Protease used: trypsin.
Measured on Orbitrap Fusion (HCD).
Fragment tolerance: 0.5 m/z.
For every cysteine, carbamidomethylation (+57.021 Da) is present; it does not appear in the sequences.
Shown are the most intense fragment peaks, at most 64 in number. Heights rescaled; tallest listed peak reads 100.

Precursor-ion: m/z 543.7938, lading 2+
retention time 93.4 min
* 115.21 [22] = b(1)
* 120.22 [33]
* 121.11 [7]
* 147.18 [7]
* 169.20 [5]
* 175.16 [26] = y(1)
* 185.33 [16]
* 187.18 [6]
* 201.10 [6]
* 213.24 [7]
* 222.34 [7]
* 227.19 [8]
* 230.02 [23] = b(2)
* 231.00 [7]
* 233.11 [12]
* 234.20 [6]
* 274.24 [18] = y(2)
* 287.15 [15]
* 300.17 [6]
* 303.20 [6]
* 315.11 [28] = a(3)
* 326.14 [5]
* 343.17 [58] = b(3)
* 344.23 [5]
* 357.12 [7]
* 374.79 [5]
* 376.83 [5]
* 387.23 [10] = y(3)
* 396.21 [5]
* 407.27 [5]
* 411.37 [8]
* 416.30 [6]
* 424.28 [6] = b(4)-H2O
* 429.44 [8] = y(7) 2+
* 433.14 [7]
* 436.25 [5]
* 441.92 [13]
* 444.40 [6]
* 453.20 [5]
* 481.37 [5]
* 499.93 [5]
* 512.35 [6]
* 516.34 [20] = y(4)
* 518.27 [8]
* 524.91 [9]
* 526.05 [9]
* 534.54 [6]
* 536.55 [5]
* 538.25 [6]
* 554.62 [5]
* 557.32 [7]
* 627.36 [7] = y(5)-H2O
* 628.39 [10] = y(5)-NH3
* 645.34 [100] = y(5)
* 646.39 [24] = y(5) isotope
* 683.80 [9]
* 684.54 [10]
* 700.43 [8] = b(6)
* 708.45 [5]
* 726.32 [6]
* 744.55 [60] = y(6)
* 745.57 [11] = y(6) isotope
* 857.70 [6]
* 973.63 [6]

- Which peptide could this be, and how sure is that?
  * (carb)-ADLVEEIVR: fairly high

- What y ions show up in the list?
  y1, y2, y3, y4, y5, y6 and y7.